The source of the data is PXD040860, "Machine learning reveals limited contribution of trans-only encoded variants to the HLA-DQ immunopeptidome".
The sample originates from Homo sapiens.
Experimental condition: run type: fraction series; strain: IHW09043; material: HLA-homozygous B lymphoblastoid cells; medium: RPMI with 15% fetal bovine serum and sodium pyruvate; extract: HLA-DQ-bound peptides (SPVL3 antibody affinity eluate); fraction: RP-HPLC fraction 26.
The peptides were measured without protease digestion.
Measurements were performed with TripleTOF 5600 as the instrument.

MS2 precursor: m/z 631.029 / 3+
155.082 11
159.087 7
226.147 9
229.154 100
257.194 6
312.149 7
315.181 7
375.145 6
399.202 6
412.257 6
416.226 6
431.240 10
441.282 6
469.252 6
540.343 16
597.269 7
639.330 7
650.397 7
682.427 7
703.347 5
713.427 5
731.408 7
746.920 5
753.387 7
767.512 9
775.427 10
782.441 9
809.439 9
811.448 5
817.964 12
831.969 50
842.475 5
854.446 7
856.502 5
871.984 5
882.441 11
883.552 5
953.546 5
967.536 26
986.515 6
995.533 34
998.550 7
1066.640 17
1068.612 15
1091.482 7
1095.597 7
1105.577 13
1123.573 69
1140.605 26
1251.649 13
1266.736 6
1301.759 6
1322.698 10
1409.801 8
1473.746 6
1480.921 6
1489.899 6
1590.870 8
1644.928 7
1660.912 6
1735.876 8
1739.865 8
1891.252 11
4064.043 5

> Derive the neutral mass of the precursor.
1890.065 Da [(m/z − 1.00728) × 3].

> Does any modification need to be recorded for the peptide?
No, none.

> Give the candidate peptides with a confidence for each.
GPVDEVRELQKAIGAVPL, probability 0.99

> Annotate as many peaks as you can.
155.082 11 b2
159.087 7 ?
226.147 9 ?
229.154 100 y2
257.194 6 ?
312.149 7 ?
315.181 7 ?
375.145 6 ?
399.202 6 ?
412.257 6 ?
416.226 6 ?
431.240 10 ?
441.282 6 internal LQKA
469.252 6 ?
540.343 16 ?
597.269 7 ?
639.330 7 ?
650.397 7 ?
682.427 7 ?
703.347 5 ?
713.427 5 ?
731.408 7 ?
746.920 5 b14(2+)
753.387 7 b7
767.512 9 ?
775.427 10 ?
782.441 9 b15(2+)
809.439 9 ?
811.448 5 ?
817.964 12 ?
831.969 50 b16(2+)
842.475 5 ?
854.446 7 ?
856.502 5 ?
871.984 5 b17-NH3(2+)
882.441 11 b8
883.552 5 ?
953.546 5 ?
967.536 26 ?
986.515 6 ?
995.533 34 b9
998.550 7 ?
1066.640 17 ?
1068.612 15 ?
1091.482 7 ?
1095.597 7 ?
1105.577 13 b10-H2O
1123.573 69 b10
1140.605 26 ?
1251.649 13 b11
1266.736 6 ?
1301.759 6 ?
1322.698 10 b12
1409.801 8 ?
1473.746 6 ?
1480.921 6 ?
1489.899 6 ?
1590.870 8 ?
1644.928 7 b16-H2O
1660.912 6 ?
1735.876 8 ?
1739.865 8 ?
1891.252 11 ?
4064.043 5 ?

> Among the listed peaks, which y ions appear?
y2.

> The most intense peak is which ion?
m/z 229.154 = y2; the last 2 residues (PL), charge 1+.